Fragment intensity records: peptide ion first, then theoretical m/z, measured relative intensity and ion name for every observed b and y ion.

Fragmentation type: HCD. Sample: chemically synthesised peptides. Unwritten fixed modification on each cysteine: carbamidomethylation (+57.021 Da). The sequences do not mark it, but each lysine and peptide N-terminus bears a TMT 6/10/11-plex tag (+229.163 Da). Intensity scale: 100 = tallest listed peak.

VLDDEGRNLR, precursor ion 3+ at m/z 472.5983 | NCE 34
175.119	13	y1
288.203	3	y2
308.188	54	y5++
329.239	10	b1
372.709	100	y6++
402.246	6	y3
430.223	40	y7++
442.323	7	b2
487.736	1	y8++
507.775	3	b7++
544.278	4	y9++
557.350	17	b3
558.347	4	y4
564.796	5	b8++
621.338	4	b9++
672.377	22	b4
801.419	4	b5

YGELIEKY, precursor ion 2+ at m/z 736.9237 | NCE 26
393.234	26	b1
450.255	12	b2
539.339	33	y2
579.298	45	b3
646.387	100	b7++
668.382	32	y3
692.382	34	b4
781.466	24	y4
805.466	35	b5
894.550	42	y5
934.508	42	b6
1023.592	7	y6
1080.614	57	y7

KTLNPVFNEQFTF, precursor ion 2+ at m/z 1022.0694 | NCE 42
166.086	21	y1
267.134	25	y2
556.366	96	b6++
587.428	54	b1
629.900	21	b7++
686.921	17	b8++
688.476	33	b2
751.443	4	b9++
801.560	21	b3
915.603	100	b4
1012.656	12	b5
1111.724	8	b6

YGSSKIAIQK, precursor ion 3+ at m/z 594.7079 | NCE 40
376.276	84	y1
393.234	46	b1
450.255	19	b2
491.292	73	b5++
504.334	98	y2
537.287	20	b3
547.834	59	b6++
579.902	10	y6++
583.353	100	b7++
617.418	61	y3
623.418	10	y7++
624.319	15	b4
639.895	40	b8++
666.934	11	y8++
688.456	93	y4
695.445	55	y9++
703.924	32	b9++
801.540	37	y5
981.577	15	b5
1094.661	14	b6
1158.797	1	y6
1165.698	14	b7
1278.782	6	b8
1406.841	2	b9

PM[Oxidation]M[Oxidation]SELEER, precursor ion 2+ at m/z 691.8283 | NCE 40
175.119	73	y1
304.162	100	y2
327.223	2	b1
433.204	3	y3
474.258	3	b2
546.288	16	y4
621.294	1	b3
675.331	9	y5
762.363	8	y6
837.368	3	b5
1079.495	3	b7

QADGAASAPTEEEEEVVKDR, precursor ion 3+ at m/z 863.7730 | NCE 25
175.119	50	y1
358.229	12	b1
423.274	12	y5++
544.293	50	b3
552.317	12	y7++
681.359	12	y9++
830.421	12	b7
844.931	38	y12++
901.458	38	b8
959.484	12	y15++
1023.513	100	y17++
1081.026	12	y18++
1116.545	25	y19++
1208.100	88	b19++

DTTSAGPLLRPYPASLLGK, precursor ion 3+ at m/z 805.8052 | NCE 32
345.197	48	b1
376.276	96	y1
433.297	51	y2
446.245	17	b2
457.797	15	y7++
547.292	18	b3
587.855	6	y9++
621.356	100	b10++
634.325	17	b4
659.465	10	y4
665.906	10	y10++
669.883	4	b11++
705.362	29	b5
722.448	4	y11++
746.497	15	y5
751.414	23	b12++
762.383	40	b6
817.534	6	y6
827.516	18	y13++
835.459	10	b14++
856.027	37	y14++
878.975	17	b15++
891.546	18	y15++
914.587	42	y7
935.062	26	y16++
972.520	23	b8
985.585	25	y17++
992.059	19	b17++
1020.570	12	b18++
1036.109	54	y18++
1085.604	15	b9
1174.703	50	y9

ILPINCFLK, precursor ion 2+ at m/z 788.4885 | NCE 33
343.254	72	b1
376.276	20	y1
456.338	90	b2
489.360	7	y2
666.475	8	b4
796.459	15	y4
910.502	30	y5
1120.639	100	y7
1200.701	5	b8
1233.723	32	y8